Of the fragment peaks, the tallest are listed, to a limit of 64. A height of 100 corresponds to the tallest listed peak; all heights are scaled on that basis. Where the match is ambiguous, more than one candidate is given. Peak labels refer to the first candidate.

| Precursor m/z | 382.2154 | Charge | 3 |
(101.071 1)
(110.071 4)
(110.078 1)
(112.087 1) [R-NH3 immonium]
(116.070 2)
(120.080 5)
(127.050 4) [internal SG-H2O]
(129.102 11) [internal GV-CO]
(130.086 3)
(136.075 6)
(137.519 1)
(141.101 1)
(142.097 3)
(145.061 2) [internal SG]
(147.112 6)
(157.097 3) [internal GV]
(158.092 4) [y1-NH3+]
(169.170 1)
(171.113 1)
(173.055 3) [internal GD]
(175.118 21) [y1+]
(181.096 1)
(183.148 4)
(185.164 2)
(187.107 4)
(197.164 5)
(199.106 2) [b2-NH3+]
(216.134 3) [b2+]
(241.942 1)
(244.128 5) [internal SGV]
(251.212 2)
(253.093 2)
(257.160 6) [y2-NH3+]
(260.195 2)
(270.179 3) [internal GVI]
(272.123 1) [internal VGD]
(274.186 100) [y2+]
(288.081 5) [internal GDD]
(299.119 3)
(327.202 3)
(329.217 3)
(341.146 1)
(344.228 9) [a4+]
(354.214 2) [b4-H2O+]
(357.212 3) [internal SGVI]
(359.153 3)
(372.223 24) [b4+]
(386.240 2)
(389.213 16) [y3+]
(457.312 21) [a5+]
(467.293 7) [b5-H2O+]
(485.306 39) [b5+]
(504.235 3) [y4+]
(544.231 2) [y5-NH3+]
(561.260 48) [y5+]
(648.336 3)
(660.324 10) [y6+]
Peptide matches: {"KSGVIVGDDVR": "99%"}
Modifications: none
Chemical formula: C48H85N15O17
Monoisotopic mass: 1143.6248 Da
Precursor error: -0.4 ppm
Explained intensity: 83%
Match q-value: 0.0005
Protein match: Fructose-bisphosphate aldolase (DASC09_045880, A0AAV5QQR6)
Location: 10-20
Observed mass: 1143.624 Da
Residues the ladder does not order: K1-S2, G3-V4

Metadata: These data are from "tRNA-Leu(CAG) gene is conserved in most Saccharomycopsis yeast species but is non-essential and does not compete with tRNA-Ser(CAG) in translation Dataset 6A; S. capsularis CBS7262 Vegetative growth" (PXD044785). Derived from Saccharomycopsis capsularis. The sample: strain: CBS7262; material: cells; time: vegetative growth, 3 days; medium: YPD agar. The digest was prepared with trypsin. What were the spectra measured on? Q Exactive. Fragment peaks have been charge-reduced to 1+ wherever their charge could be determined.